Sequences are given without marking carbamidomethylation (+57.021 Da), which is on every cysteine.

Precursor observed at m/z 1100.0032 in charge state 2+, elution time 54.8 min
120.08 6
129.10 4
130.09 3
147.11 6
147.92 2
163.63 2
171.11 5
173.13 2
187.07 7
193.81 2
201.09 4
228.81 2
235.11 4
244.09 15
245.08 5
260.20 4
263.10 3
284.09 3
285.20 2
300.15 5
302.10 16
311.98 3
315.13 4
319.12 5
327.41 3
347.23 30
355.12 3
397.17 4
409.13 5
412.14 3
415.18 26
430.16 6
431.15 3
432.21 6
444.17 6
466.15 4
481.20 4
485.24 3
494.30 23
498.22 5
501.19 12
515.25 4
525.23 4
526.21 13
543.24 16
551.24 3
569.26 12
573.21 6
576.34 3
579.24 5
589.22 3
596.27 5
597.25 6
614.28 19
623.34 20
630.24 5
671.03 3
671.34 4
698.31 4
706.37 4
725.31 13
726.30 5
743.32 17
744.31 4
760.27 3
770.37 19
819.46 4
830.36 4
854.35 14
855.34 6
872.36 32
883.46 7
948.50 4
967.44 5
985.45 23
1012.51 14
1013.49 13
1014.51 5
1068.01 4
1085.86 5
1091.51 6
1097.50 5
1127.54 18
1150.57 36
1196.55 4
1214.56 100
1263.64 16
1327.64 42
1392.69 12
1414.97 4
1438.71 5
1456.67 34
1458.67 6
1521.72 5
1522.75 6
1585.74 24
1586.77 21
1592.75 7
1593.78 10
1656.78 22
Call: LGEDQAEEISDELM(+15.99)EFSLK
Conf.: confident
Mods: oxidation on M14
Theoretical neutral mass: 2197.9937 Da
Mass error: -0.8 ppm
Matched intensity: 75%
Bonds covered: 17 of 18
Measured neutral mass: 2197.992 Da
Order not shown by the fragments: L1-G2
Fragment matches: 147.11 [y1]; 260.20 [y2]; 347.23 [y3]; 494.30 [y4]; 623.34 [y5]; 770.37 [y6]; 883.46 [y7]; 1012.51 [y8]; 1127.54 [y9]; 1214.56 [y10]; 1327.64 [y11]; 1456.67 [y12]; 1585.74 [y13]; 1656.78 [y14]; 171.11 [b2]; 300.15 [b3]; 415.18 [b4]; 543.24 [b5]; 614.28 [b6]; 743.32 [b7]; 872.36 [b8]; 985.45 [b9]; 129.10 [y1-H2O]; 130.09 [y1-NH3]; 819.46 [y7-CH4SO]; 948.50 [y8-CH4SO]; 1150.57 [y10-CH4SO]; 1196.55 [y10-H2O]; 1263.64 [y11-CH4SO]; 1392.69 [y12-CH4SO]; 397.17 [b4-H2O]; 525.23 [b5-H2O]; 526.21 [b5-NH3]; 596.27 [b6-H2O]; 597.25 [b6-NH3]; 725.31 [b7-H2O]; 854.35 [b8-H2O]; 855.34 [b8-NH3]; 967.44 [b9-H2O]; 515.25 [a5]; 1068.01 [precursor-CH4SO²⁺]; 187.07 [int. GE]; 201.09 [int. AE]; 235.11 [int. FS]; 244.09 [int. DQ]; 245.08 [int. ED]; 284.09 [int. GED-H2O]; 302.10 [int. GED]; 315.13 [int. DQA]; 430.16 [int. GEDQ]; 444.17 [int. EDQA]; 120.08 [immonium F]

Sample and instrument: The biological material was derived from Homo sapiens. Peptide fragmentation: HCD.